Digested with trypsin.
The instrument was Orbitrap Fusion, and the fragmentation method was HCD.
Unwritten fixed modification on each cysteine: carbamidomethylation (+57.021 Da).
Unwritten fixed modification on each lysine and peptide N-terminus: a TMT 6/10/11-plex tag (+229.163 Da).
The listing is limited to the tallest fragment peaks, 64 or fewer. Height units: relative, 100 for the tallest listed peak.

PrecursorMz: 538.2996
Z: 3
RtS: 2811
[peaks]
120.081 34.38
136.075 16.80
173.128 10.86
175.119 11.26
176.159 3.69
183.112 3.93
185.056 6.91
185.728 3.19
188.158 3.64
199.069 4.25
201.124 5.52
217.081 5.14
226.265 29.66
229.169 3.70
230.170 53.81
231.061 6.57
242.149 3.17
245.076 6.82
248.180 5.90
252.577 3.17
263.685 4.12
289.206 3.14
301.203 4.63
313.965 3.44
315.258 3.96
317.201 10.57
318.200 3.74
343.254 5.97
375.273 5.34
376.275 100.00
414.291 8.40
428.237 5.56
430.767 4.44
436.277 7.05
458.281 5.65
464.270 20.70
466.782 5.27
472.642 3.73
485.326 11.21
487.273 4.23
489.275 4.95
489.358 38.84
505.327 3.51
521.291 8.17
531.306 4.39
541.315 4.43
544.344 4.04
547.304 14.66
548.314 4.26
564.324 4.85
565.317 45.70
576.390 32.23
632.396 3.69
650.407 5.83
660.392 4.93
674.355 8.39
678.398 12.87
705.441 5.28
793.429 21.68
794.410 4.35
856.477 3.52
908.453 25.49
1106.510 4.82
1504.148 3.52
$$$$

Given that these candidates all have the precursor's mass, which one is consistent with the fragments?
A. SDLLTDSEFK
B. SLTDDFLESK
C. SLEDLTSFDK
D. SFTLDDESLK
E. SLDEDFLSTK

The answer is D, SFTLDDESLK. b and y ions matched to peaks: 2 for A, 4 for B, 3 for C, 9 for D and 3 for E.

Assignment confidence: 99%
Interpreted peaks: 376.275 [y1], 489.358 [y2], 576.390 [y3], 317.201 [b1], 464.270 [b2], 565.317 [b3], 678.398 [b4], 793.429 [b5], 908.453 [b6], 547.304 [b3-H2O], 660.392 [b4-H2O], 1106.510 [b8-H2O], 289.206 [a1], 436.277 [a2], 650.407 [a4], 173.128 [internal-SL-CO], 183.112 [internal-SL-H2O], 199.069 [internal-ES-H2O], 201.124 [internal-SL], 217.081 [internal-ES], 231.061 [internal-DD], 245.076 [internal-DE], 120.081 [imm(F)], 230.170 [whole tag]